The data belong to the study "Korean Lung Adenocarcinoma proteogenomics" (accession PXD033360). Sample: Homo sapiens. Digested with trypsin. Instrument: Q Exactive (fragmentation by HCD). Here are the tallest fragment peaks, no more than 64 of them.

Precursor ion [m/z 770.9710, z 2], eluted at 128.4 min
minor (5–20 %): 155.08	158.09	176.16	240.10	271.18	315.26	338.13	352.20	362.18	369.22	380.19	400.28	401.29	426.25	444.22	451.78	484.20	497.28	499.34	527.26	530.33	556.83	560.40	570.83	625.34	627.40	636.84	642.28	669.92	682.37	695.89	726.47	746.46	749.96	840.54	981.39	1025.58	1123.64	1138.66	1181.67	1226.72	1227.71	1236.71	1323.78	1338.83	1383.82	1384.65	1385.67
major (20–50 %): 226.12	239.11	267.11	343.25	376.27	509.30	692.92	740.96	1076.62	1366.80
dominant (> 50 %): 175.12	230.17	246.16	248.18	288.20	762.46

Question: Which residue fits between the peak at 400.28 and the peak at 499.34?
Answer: The distance between the peaks is 99.06, which fits the residue mass of valine (V), 99.07.

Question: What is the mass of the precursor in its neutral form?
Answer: By the relation M = (m/z − 1.00728) × 2, M is 1539.927 Da.

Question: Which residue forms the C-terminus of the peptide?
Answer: R (arginine).

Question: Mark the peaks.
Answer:
y1: 175.12
y2: 288.20
y3: 401.29
y4: 530.33
b1: 343.25
b2: 400.28
b3: 499.34
b4: 627.40
b5: 726.47
b8²⁺: 570.83
y1-NH3: 158.09
y2-NH3: 271.18
y8-NH3: 1025.58
y10-NH3: 1181.67
b8-NH3: 1123.64
b9-NH3: 1236.71
a1: 315.26
precursor-NH3²⁺: 762.46
cleaved tag: 230.17

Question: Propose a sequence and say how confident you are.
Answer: [+229.1629]-LGVQVREELLR, near certain

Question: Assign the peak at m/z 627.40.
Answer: m/z 627.40 = b4; the first 4 residues (LGVQ), charge 1+.